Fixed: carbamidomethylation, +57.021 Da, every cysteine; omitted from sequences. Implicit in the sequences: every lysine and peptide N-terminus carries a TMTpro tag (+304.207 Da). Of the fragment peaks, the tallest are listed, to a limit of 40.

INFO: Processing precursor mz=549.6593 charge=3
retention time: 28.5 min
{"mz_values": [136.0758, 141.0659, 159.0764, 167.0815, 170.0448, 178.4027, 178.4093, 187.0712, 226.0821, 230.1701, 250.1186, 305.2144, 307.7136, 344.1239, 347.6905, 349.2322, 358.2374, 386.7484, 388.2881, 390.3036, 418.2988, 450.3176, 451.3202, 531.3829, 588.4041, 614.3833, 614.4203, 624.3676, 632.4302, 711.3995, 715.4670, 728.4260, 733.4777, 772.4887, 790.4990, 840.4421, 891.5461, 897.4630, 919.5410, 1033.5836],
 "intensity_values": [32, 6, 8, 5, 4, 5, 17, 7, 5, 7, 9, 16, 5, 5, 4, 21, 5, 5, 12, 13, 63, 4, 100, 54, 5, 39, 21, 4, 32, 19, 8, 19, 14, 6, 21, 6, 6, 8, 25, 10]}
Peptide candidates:
1. ILTTGENYK	almost certain
Modified residues: only the fixed ones | Elemental formula: C62[13C]14H125N13[15N]4O22 | Calculated monoisotopic mass: 1645.9536 Da | Precursor error: +1.5 ppm | Explained intensity: 81% | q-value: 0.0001 | Source protein: Baculoviral IAP repeat-containing protein 2 (BIRC2, Q13490) | Location: 417-425 | Species: Homo sapiens | Observed mass: 1645.956 Da | Order taken from the database: none
Fragment assignments: 451.3202 y(1); 418.2988 b(1); 531.3829 b(2); 614.3833 y(2); 632.4302 b(3); 136.0758 Y immonium; 919.5410 b(6); 790.4990 b(5); 614.4203 b(3)-H2O; 711.3995 y(3)-NH3; 728.4260 y(3); 305.2144 intact tag; 733.4777 b(4); 390.3036 a(1); 1033.5836 b(7); 897.4630 y(5)-NH3; 715.4670 b(4)-H2O; 159.0764 int(TG); 187.0712 int(GE); 891.5461 a(6); 772.4887 b(5)-H2O; 840.4421 y(4)-NH3; 141.0659 int(TG-H2O)

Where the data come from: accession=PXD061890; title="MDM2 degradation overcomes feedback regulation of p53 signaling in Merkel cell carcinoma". Sample source (organism): Homo sapiens. Digest: trypsin. Mass spectrometer Orbitrap Fusion Lumos, fragmentation HCD.